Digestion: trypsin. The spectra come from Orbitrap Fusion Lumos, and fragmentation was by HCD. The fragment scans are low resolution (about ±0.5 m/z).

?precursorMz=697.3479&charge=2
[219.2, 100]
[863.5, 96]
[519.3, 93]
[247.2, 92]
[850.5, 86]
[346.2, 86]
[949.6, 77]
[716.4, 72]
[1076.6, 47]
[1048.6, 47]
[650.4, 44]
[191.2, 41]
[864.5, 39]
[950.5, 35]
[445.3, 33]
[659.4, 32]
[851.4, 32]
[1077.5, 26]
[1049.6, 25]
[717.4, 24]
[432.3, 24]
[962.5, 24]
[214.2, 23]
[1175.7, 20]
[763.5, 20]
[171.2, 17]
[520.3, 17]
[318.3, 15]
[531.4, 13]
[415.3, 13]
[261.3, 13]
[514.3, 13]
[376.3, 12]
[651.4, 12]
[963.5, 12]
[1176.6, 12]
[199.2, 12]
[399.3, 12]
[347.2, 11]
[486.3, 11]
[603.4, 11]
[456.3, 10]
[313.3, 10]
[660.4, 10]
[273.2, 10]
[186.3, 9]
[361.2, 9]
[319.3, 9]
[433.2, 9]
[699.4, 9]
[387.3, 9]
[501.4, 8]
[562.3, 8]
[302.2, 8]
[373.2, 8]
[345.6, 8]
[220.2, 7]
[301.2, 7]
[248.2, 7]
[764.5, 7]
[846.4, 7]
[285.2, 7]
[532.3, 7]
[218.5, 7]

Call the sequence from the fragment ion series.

A neutral mass of 1392.681 Da follows from the precursor at m/z 697.3479 with charge 2+.

y series (read from the C-terminus; start 19.018, water plus a proton):
y2 261.3: +242.3 = perhaps E + L/I, or K/Q + N (order unknown)
y3 376.3: +115.0 = D
y4 562.3: +186.0 = W
y5 659.4: +97.1 = P
y6 716.4: +57.0 = G
y7 863.5: +147.1 = F
y8 962.5: +99.0 = V
y9 1076.6: +114.1 = N
y10 1175.7: +99.1 = V
Delta (MH+ - last y): 218.0 = perhaps A + F, or A + M(+15.99), or C + D, or M + S (order unknown)

Reading the b ions from the N-terminus, with a proton (1.007) as the start:
b2 219.2: +218.2 = perhaps A + F, or A + M(+15.99), or C + D, or M + S (order unknown)
b3 318.3: +99.1 = V
b4 432.3: +114.0 = N
b5 531.4: +99.1 = V

What the steps support is <218.2>VNVFGPWD<242.3>; they leave the rest open.

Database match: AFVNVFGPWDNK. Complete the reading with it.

AF weighs 218.106, for the gap of 218.2.
NK weighs 242.138, for the gap of 242.3.
The whole peptide comes to 1392.683 Da, against 1392.681 measured.

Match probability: 99%
Peak assignments: a(2) at 191.2; b(2) at 219.2; y(2) at 261.3; b(3)-NH3 at 301.2; b(3) at 318.3; y(3) at 376.3; b(4)-NH3 at 415.3; b(4) at 432.3; b(4) 13C at 433.2; b(5)-NH3 at 514.3; b(5) at 531.4; y(4) at 562.3; y(5) at 659.4; y(5) 13C at 660.4; y(6)-NH3 at 699.4; y(6) at 716.4; y(6) 13C at 717.4; y(7)-NH3 at 846.4; y(7) at 863.5; y(7) 13C at 864.5; y(8) at 962.5; y(8) 13C at 963.5; y(9) at 1076.6; y(9) 13C at 1077.5; y(10) at 1175.7; y(10) 13C at 1176.6